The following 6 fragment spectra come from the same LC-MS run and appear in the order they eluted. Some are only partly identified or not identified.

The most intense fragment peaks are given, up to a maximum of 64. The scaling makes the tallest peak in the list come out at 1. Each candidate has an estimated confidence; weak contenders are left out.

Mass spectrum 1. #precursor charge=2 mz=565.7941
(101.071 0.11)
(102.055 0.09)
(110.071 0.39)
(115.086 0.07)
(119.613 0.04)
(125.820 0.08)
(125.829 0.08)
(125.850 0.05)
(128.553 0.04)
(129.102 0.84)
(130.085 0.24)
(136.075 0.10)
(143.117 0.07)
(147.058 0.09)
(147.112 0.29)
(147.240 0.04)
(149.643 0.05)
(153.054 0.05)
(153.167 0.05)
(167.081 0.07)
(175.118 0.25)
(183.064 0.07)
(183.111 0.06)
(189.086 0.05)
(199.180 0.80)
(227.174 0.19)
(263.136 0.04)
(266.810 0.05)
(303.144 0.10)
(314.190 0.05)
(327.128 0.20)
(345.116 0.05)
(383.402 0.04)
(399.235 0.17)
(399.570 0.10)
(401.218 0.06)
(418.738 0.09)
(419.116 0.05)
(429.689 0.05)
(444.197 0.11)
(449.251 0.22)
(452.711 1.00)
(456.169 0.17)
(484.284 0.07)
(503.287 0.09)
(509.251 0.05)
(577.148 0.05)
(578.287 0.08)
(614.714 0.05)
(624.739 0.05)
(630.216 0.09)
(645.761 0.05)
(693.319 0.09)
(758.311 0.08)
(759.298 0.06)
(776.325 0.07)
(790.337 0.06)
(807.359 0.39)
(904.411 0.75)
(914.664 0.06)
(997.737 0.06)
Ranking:
1. ILPNDEC[Propionamide]KK - 75%
Observed mass: 1129.574 Da
Ions assigned: 147.112 y1; 449.251 y3; 578.287 y4; 693.319 y5; 807.359 y6; 904.411 y7; 452.711 y7^2; 509.251 y8^2; 227.174 b2; 129.102 y1-H2O; 130.085 y1-NH3; 790.337 y6-NH3; 444.197 y7-NH3^2; 199.180 a2; 303.144 int. C[Propionamide]K; 327.128 int. PND; 456.169 int. PNDE; 630.216 int. PNDEC[Propionamide]; 758.311 int. PNDEC[Propionamide]K; 102.055 immonium E

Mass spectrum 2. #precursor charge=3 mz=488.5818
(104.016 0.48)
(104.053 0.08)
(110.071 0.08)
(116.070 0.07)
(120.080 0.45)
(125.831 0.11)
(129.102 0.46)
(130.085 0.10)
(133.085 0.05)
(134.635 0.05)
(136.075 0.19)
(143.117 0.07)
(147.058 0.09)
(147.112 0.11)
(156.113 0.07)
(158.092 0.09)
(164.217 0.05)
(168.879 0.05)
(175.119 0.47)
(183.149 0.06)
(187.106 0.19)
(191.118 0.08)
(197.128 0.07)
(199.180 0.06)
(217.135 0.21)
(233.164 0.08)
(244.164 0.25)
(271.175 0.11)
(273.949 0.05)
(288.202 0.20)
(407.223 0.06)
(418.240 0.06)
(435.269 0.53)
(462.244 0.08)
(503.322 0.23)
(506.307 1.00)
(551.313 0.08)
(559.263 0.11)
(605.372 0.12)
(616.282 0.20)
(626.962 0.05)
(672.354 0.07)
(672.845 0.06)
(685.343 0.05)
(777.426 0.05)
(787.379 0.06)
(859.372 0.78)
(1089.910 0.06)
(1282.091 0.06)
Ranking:
1. C[Propionamide]LRDGAGDVAFIR - 70%
Observed mass: 1462.724 Da
Ions assigned: 175.119 y1; 288.202 y2; 435.269 y3; 506.307 y4; 605.372 y5; 777.426 y7; 559.263 b4; 616.282 b5; 859.372 b8; 158.092 y1-NH3; 271.175 y2-NH3; 418.240 y3-NH3; 147.058 a1; 120.080 immonium F

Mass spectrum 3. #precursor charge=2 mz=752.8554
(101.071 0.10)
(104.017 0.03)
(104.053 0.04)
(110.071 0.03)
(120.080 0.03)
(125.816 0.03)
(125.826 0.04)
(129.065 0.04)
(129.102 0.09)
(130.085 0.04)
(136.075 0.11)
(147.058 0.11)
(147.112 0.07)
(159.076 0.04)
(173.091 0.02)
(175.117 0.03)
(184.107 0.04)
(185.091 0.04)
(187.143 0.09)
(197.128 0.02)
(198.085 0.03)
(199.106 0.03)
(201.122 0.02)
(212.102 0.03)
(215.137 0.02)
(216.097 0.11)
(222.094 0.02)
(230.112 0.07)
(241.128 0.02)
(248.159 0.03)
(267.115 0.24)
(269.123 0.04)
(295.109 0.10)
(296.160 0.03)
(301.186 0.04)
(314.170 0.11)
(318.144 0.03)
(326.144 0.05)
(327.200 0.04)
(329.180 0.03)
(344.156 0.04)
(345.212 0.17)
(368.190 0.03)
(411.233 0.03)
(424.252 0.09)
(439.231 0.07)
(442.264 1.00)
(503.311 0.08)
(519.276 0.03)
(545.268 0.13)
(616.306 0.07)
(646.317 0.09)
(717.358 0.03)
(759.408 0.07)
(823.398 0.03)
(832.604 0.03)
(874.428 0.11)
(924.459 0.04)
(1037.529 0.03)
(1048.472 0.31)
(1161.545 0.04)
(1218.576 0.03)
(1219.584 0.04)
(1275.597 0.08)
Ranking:
1. GATGGLC[Propionamide]DLTCPPTK - 90%
Molecular formula: C62H105N17O22S2; Calculated mass: 1503.7062 Da; Share of listed intensity explained: 69%; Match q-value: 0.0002; Protein match: Mucin-5B (MUC5B, Q9HC84); Protein positions: 5349-5363; Observed mass: 1503.696 Da
Ions assigned: 147.112 y1; 248.159 y2; 345.212 y3; 442.264 y4; 545.268 y5; 646.317 y6; 759.408 y7; 874.428 y8; 1048.472 y9; 1161.545 y10; 1218.576 y11; 1275.597 y12; 129.065 b2; 230.112 b3; 344.156 b5; 129.102 y1-H2O; 130.085 y1-NH3; 327.200 y3-H2O; 424.252 y4-H2O; 212.102 b3-H2O; 269.123 b4-H2O; 326.144 b5-H2O; 439.231 b6-H2O; 101.071 a2; 159.076 int. TG; 173.091 int. AT; 187.143 int. LT-CO; 197.128 int. LT-H2O; 198.085 int. TGG-H2O; 199.106 int. PT; 215.137 int. LT; 216.097 int. TGG; 296.160 int. PPT; 318.144 int. LTC; 329.180 int. TGGL; 1219.584 y11 13C

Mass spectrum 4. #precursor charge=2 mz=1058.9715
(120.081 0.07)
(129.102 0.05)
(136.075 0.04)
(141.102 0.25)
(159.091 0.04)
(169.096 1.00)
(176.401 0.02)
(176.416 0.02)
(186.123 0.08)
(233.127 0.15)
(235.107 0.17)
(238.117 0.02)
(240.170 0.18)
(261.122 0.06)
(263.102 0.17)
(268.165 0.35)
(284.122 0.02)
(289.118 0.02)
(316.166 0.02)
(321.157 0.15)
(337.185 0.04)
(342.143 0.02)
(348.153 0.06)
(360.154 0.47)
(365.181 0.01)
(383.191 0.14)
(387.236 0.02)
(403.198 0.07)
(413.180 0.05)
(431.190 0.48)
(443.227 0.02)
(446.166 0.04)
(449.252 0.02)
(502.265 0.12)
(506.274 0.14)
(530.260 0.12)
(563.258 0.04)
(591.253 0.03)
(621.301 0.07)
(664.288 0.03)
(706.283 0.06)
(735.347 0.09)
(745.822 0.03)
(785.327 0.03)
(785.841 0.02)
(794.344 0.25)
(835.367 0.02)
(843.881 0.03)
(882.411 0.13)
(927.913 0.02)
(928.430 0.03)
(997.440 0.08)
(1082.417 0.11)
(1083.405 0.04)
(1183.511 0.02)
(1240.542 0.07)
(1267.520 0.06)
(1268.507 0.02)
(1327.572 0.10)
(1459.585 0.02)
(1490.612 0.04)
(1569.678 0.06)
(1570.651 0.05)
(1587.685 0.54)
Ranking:
1. DFPAVPYSGWDFNDGKC[Propionamide]K - 75%
Observed mass: 2115.928 Da
Ions assigned: 321.157 y2; 449.252 y3; 506.274 y4; 621.301 y5; 735.347 y6; 882.411 y7; 997.440 y8; 1183.511 y9; 1240.542 y10; 1327.572 y11; 664.288 y11^2; 745.822 y12^2; 1587.685 y13; 794.344 y13^2; 843.881 y14^2; 263.102 b2; 360.154 b3; 431.190 b4; 530.260 b5; 129.102 y1-H2O; 1569.678 y13-H2O; 1570.651 y13-NH3; 785.841 y13-NH3^2; 835.367 y14-NH3^2; 342.143 b3-H2O; 413.180 b4-H2O; 235.107 a2; 403.198 a4; 502.265 a5; 141.102 int. PA-CO; 169.096 int. PA; 186.123 int. GK; 233.127 int. PY-CO; 261.122 int. PY; 268.165 int. PAV; 316.166 int. FPA; 348.153 int. PYS; 446.166 int. SGWD; 591.253 int. PYSGW; 706.283 int. PYSGWD; 120.081 immonium F; 136.075 immonium Y; 159.091 immonium W

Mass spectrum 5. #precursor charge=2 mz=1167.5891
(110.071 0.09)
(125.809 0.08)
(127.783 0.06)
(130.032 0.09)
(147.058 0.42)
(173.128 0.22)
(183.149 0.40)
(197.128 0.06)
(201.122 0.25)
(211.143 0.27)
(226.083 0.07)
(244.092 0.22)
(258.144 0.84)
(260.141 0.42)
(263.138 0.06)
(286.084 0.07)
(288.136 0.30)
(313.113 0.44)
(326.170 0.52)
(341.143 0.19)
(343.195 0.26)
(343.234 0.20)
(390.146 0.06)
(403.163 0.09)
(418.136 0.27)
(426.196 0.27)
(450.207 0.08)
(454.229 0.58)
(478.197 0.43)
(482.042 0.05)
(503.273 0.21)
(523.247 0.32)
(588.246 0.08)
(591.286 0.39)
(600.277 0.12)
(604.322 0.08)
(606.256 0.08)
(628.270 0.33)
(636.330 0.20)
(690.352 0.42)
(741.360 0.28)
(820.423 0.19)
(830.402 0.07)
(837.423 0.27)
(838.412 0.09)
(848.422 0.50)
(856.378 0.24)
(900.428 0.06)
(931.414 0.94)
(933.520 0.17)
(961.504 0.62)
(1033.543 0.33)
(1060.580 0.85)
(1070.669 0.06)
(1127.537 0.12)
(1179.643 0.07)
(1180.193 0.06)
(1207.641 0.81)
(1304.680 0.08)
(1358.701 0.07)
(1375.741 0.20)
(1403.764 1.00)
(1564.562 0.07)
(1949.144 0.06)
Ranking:
1. SLGLPENHIVFPVPIDQC[Propionamide]IDG - 55%
Observed mass: 2333.164 Da
Ions assigned: 478.197 y4; 606.256 y5; 931.414 y8; 1127.537 y10; 201.122 b2; 258.144 b3; 848.422 b8; 961.504 b9; 1060.580 b10; 1207.641 b11; 604.322 b11^2; 1403.764 b13; 588.246 y5-H2O; 173.128 a2; 820.423 a8; 1179.643 a11; 183.149 int. LP-CO; 197.128 int. PV; 211.143 int. LP; 226.083 int. EN-H2O; 244.092 int. EN; 260.141 int. C[Propionamide]I-CO; 288.136 int. C[Propionamide]I; 326.170 int. PID; 341.143 int. PEN; 403.163 int. C[Propionamide]ID; 418.136 int. DQC[Propionamide]; 454.229 int. LPEN; 591.286 int. PENHI; 628.270 int. PIDQC[Propionamide]; 690.352 int. PENHIV; 741.360 int. PIDQC[Propionamide]I; 110.071 immonium H

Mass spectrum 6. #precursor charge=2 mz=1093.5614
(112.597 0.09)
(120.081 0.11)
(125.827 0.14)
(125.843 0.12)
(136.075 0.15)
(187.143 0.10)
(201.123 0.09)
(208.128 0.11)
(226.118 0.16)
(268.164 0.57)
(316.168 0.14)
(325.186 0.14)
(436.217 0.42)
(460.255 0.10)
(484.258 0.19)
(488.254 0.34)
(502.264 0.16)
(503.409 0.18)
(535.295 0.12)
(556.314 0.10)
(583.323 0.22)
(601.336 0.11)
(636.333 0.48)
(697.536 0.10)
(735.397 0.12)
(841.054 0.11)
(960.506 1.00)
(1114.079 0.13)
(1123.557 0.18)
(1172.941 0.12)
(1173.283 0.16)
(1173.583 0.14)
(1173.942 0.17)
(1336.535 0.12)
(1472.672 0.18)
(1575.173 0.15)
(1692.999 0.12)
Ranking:
1. ATLVCLISDFYPGAVTVAW[Dioxidation]K - 35%
Observed mass: 2185.108 Da
Ions assigned: 436.217 y3; 535.295 y4; 636.333 y5; 735.397 y6; 960.506 y9; 1123.557 y10; 488.254 b5; 601.336 b6; 268.164 b3-H2O; 583.323 b6-H2O; 460.255 a5; 201.123 int. IS; 226.118 int. PGA; 316.168 int. LVC; 325.186 int. PGAV; 120.081 immonium F; 136.075 immonium Y

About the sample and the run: Species in the dataset: Mycobacterium tuberculosis and Homo sapiens. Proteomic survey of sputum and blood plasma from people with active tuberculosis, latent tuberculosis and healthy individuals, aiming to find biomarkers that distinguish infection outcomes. Conditions of this sample: extract: FASP tryptic digest. The digestion used trypsin. The instrument in this experiment was Q Exactive; ions were fragmented by HCD.